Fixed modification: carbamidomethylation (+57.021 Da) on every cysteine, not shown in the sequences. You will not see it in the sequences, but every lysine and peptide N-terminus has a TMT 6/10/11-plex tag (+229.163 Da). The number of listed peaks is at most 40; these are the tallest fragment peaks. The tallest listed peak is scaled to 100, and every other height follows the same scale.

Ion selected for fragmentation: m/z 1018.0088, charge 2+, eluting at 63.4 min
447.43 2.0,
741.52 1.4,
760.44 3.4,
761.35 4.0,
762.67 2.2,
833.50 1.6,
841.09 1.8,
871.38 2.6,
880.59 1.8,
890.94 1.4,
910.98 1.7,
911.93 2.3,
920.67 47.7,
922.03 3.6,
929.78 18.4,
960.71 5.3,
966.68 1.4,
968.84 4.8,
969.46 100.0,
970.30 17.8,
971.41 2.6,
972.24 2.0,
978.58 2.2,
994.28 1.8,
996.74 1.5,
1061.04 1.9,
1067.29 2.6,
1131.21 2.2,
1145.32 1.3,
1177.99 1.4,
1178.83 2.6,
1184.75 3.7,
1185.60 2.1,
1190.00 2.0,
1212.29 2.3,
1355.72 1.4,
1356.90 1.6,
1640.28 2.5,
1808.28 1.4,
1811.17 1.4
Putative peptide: S[+79.9663]PGEAKS[+79.9663]PSEAK
Reliability: high, 85%
Modified residues: phosphorylation on S1 and phosphorylation on S7; Chemical formula: C73[13C]12H144N17[15N]3O32P2; Monoisotopic mass: 2034.0044 Da; Precursor mass error: -0.7 ppm; Protein's organism: Mus musculus; Precursor neutral mass: 2034.003 Da
Identified fragments: 760.44 is y5 | 762.67 is y10-H2O^2 | 969.46 is precursor-H3PO4^2

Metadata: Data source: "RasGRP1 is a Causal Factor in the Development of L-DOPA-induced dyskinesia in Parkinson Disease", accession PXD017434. Sample: Mus musculus. The sample: material: striatum; treatment: L-DOPA; extract: phosphopeptide enrichment (Fe-NTA). Proteins were subjected to digestion with trypsin. These are CID spectra acquired on Orbitrap Fusion. Fragment masses are of low resolution, good to about 0.5 m/z.